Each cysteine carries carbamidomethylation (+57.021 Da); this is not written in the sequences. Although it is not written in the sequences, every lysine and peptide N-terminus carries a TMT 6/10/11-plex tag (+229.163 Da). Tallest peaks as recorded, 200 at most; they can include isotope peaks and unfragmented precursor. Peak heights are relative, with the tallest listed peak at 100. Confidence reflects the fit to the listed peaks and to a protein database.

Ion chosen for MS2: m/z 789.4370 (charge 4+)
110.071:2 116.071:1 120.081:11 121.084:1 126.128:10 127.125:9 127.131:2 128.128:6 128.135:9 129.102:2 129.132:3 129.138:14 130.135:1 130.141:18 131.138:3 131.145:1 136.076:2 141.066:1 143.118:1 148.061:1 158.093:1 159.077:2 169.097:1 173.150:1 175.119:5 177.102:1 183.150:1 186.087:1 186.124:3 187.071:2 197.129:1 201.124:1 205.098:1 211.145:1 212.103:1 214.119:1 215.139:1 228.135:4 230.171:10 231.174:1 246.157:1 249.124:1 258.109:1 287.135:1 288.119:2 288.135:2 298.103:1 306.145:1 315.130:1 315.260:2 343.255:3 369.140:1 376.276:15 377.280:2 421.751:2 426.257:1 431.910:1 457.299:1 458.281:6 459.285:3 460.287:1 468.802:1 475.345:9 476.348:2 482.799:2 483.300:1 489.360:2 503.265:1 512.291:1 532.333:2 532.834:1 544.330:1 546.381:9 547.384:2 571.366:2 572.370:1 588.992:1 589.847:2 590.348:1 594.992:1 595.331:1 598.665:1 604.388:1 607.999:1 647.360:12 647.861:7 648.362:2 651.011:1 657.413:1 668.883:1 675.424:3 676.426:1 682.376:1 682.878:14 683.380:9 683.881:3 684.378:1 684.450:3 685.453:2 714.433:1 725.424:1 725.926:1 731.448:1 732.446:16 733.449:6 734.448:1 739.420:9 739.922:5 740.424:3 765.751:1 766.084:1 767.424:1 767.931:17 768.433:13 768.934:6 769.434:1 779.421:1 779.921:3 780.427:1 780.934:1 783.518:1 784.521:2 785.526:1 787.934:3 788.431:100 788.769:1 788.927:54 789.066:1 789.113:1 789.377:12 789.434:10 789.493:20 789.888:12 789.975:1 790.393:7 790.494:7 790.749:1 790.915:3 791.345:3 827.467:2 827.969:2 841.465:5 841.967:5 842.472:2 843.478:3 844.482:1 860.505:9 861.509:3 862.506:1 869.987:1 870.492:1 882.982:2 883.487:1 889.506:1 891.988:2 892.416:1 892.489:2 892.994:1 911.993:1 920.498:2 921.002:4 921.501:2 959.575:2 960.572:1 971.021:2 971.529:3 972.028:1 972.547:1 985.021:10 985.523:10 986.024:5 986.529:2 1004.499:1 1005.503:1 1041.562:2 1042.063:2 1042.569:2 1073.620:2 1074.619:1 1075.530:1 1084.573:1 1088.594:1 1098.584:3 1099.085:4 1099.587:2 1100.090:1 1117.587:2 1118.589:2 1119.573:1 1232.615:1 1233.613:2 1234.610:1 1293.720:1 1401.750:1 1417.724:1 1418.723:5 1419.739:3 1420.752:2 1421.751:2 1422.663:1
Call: RLSHAGLVDDALGFTGEINVQGEAVK (confidence 99%)
PTMs: only the fixed ones
Calculated mass: 3153.7188 Da
Cleavages seen: 20 of 25
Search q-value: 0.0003
Protein: Fructose-1,6-bisphosphatase class 1 (fbp, Q59943)
Taxon: Synechococcus elongatus
Measured neutral mass: 3153.719 Da
Ion assignments: 110.071: imm(H), 120.081: imm(F), 121.084: imm(F) isotope, 126.128: reporter, 127.125: reporter, 127.131: reporter, 128.128: reporter, 128.135: reporter, 129.132: reporter, 129.138: reporter, 130.135: reporter, 130.141: reporter, 131.138: reporter, 131.145: reporter, 141.066: internal TG-H2O, 158.093: internal QG-CO, 159.077: internal TG, 177.102: internal GF-CO, 186.087: internal QG, 186.124: internal NV-CO, 187.071: internal DA, 201.124: internal LS, 205.098: internal GF, 214.119: internal NV, 228.135: internal IN, 230.171: cleaved tag, 231.174: cleaved tag isotope, 249.124: internal FT, 258.109: internal GEA, 288.119: internal TGE, 288.135: internal GFT-H2O, 306.145: internal GFT, 315.130: internal QGE, 376.276: y1, 377.280: y1 isotope, 421.751: y6-H2O++, 426.257: b6++, 431.910: b10+++, 475.345: y2, 476.348: y2 isotope, 482.799: b7++, 483.300: b7++ isotope, 512.291: b13+++, 532.333: b8++, 532.834: b8++ isotope, 546.381: y3, 547.384: y3 isotope, 589.847: b9++, 590.348: b9++ isotope, 594.992: b15+++, 595.331: b15+++ isotope, 647.360: b10++, 647.861: b10++ isotope, 648.362: b10++ 2nd isotope, 657.413: y4-H2O, 675.424: y4, 676.426: y4 isotope, 682.878: b11++, 683.380: b11++ isotope, 683.881: b11++ 2nd isotope, 684.378: b11++ 3rd isotope, 714.433: y5-H2O, 732.446: y5, 733.449: y5 isotope, 734.448: y5 2nd isotope, 739.420: b12++, 739.922: b12++ isotope, 740.424: b12++ 2nd isotope, 765.751: b20+++, 766.084: b20+++ isotope, 767.931: b13++, 768.433: b13++ isotope, 768.934: b13++ 2nd isotope, 769.434: b13++ 3rd isotope, 789.434: prec++++, 841.465: b14++, 841.967: b14++ isotope, 842.472: b14++ 2nd isotope, 843.478: y6-NH3, 844.482: y6-NH3 isotope, 860.505: y6, 861.509: y6 isotope, 862.506: y6 2nd isotope, 882.982: b15-H2O++, 883.487: b15-H2O++ isotope, 891.988: b15++, 892.489: b15++ isotope, 892.994: b15++ 2nd isotope, 911.993: b16-NH3++, 920.498: b16++, 921.002: b16++ isotope, 921.501: b16++ 2nd isotope, 959.575: y7, 960.572: y7 isotope, 985.021: b17++, 985.523: b17++ isotope, 986.024: b17++ 2nd isotope, 986.529: b17++ 3rd isotope, 1041.562: b18++, 1042.063: b18++ isotope, 1042.569: b18++ 2nd isotope, 1073.620: y8, 1074.619: y8 isotope, 1098.584: b19++, 1099.085: b19++ isotope, 1099.587: b19++ 2nd isotope, 1100.090: b19++ 3rd isotope, 1293.720: b10

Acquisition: The sample is from Synechococcus elongatus PCC 7942 = FACHB-805. The study asks how the circadian clock controls glycogen metabolism in the cyanobacterium Synechococcus elongatus PCC 7942, focusing on rhythmic condensation of glycogen synthase GlgA. Cells collected at dawn and dusk were separated into insoluble pellet and soluble supernatant fractions, and their proteomes were compared by TMT-labelled quantitative proteomics. The digestion used trypsin. Run on Orbitrap Fusion Lumos, fragmented with HCD.